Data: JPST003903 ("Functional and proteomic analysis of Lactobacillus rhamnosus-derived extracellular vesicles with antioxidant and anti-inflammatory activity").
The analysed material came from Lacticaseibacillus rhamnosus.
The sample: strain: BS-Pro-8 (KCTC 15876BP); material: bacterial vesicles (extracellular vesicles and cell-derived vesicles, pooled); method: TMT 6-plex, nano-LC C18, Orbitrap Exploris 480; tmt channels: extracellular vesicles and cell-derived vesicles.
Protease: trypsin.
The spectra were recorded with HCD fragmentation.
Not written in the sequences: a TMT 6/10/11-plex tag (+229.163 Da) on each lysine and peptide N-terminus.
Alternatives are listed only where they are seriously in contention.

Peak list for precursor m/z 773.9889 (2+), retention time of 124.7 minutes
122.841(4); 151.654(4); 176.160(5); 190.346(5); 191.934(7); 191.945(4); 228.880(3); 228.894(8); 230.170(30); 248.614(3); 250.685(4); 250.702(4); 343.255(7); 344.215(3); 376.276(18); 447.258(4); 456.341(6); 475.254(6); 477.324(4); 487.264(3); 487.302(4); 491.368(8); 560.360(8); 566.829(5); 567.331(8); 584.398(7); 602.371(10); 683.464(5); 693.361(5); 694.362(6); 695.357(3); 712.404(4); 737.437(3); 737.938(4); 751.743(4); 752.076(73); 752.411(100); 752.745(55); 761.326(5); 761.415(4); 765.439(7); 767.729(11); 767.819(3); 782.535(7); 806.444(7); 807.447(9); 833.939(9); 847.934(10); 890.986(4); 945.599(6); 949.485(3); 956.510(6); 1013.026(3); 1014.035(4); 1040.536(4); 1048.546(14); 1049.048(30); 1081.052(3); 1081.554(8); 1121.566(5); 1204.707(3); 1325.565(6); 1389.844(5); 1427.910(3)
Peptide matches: {"LLQVVYPEK": 0.90}
Modified residues: only the fixed ones
Molecular formula: C68[13C]8H125N13[15N]2O18
Theoretical neutral mass: 1545.9536 Da
Precursor mass error: +6.2 ppm
Intensity explained: 17%
Observed mass: 1545.963 Da
Order not fixed by the main ion series: P7-E8
Fragment annotation:
230.170,whole tag
343.255,b1
376.276,y1
456.341,b2
584.398,b3
602.371,y3
683.464,b4
765.439,y4
782.535,b5
945.599,b6
1204.707,y8